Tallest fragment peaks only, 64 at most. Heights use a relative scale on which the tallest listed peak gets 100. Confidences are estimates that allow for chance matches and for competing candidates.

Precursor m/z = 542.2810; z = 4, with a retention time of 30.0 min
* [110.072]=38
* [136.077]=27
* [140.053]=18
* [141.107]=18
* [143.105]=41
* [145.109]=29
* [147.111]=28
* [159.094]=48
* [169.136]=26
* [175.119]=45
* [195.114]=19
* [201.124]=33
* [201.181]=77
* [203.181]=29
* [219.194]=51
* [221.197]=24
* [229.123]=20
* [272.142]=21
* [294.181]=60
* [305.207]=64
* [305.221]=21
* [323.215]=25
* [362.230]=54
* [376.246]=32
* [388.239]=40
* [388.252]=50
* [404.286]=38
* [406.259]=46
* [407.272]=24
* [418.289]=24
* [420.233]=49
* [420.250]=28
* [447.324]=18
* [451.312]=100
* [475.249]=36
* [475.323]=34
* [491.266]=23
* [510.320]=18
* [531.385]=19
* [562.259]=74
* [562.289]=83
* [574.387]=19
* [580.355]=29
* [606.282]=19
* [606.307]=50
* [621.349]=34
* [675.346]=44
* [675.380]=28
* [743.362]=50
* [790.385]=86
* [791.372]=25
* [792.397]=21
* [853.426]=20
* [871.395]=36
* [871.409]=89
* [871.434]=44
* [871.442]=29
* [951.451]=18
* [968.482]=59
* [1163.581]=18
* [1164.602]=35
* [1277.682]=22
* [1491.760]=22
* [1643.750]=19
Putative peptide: (+304.21)-N(+0.98)AN(+0.98)HQPPVLVDLSWNR
Certainty: 99%
Elemental formula: C89[13C]7H148N27[15N]O29; Theoretical neutral mass: 2165.1172 Da; Precursor mass error: -10.3 ppm; Explained intensity: 34%
Labelled peaks: 871.409 is b5, 790.385 is y6, 294.181 is internal PPV, 968.482 is b6, 606.307 is b3, 743.362 is b4, 420.233 is b1, 159.094 is imm. W, 175.119 is y1, 675.346 is y5, 110.072 is imm. H, 475.249 is y3, 1164.602 is b8, 871.442 is y7-H2O, 1277.682 is b9, 1491.760 is b11, 853.426 is b5-H2O, 951.451 is b6-NH3

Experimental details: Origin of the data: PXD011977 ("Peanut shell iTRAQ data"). Sample: Arachis hypogaea. Recorded for this sample: run type: fraction series; material: shell; extract: high-pH reversed-phase peptide fraction; itraq channels: mixed treatment conditions. The proteins underwent trypsin digestion. Mass spectrometer: TripleTOF 5600.